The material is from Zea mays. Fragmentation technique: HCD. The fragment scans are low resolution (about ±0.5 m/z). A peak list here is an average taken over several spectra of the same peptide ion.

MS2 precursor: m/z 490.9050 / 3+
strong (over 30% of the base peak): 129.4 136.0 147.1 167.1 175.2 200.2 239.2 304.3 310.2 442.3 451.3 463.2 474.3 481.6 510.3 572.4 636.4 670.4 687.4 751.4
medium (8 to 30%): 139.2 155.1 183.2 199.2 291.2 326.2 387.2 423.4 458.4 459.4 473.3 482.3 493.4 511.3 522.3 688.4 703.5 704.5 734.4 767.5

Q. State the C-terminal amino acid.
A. Residue: arginine (R).

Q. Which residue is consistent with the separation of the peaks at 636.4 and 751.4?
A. Measured gap 115.0 versus residue mass 115.0: a match to aspartate (D).

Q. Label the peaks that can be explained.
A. 175.2 y(1), 239.2 b(2), 304.3 y(2), 310.2 b(3), 423.4 b(4), 451.3 y(3), 481.6 y(8)^2, 482.3 a(5), 510.3 b(5), 511.3 b(5)+i, 522.3 y(4), 636.4 y(5), 751.4 y(6)

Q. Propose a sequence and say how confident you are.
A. THALSPLDNAM[+15.9949]ER
Confidence in the match: 0.99
Close rivals: none in contention

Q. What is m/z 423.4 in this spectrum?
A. Assignment for m/z 423.4: b(4), i.e. the first 4 residues (THAL), charge 1+.

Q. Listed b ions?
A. b2, b3, b4 and b5.